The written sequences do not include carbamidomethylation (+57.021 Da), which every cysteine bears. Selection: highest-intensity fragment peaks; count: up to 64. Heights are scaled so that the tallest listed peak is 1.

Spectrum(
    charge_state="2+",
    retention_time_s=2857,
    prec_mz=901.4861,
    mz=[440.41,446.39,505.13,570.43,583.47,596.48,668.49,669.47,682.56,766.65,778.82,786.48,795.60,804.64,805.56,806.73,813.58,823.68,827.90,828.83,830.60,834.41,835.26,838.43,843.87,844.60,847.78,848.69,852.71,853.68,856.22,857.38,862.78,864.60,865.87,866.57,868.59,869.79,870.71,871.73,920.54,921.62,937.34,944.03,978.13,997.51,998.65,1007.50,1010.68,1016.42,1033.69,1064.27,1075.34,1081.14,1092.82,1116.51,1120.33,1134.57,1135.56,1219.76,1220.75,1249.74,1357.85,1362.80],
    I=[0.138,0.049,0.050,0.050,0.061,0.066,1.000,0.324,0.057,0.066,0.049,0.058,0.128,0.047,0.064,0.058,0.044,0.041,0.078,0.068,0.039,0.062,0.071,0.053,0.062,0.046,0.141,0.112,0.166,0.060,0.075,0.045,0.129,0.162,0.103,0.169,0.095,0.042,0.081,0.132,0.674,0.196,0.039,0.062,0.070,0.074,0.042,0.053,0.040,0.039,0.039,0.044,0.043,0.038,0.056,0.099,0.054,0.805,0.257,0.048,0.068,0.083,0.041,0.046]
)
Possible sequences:
1. VLARLDHDSLVHSSPR: very strong, 99%
Modifications: none
Theoretical neutral mass: 1800.9595 Da
Error: -1.0 ppm
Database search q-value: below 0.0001
Measured neutral mass: 1800.958 Da
Assignments:
446.39  y4
583.47  y5
682.56  y6
795.60  y7
997.51  y9
1134.57  y10
1249.74  y11
1362.80  y12
440.41  b4
668.49  b6
805.56  b7
920.54  b8
1007.50  b9
1219.76  b11
864.60  y8-H2O
1116.51  y10-H2O
669.47  b6 isotope
921.62  b8 isotope
998.65  y9 isotope
1135.56  y10 isotope

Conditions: Taxonomy: Bos taurus. Ultracentrifugation-isolated follicular fluid EVs and granulosa cells; 80 µg protein SDS-PAGE into 10 slices, DTT/iodoacetamide, in-gel trypsin digestion; nanoLC C18 (50 cm), LTQ Orbitrap Velos, positive DDA top-20 CID. The proteins had been digested by trypsin. Analysis was carried out on LTQ Orbitrap Velos. Fragment m/z values are accurate only to about 0.5.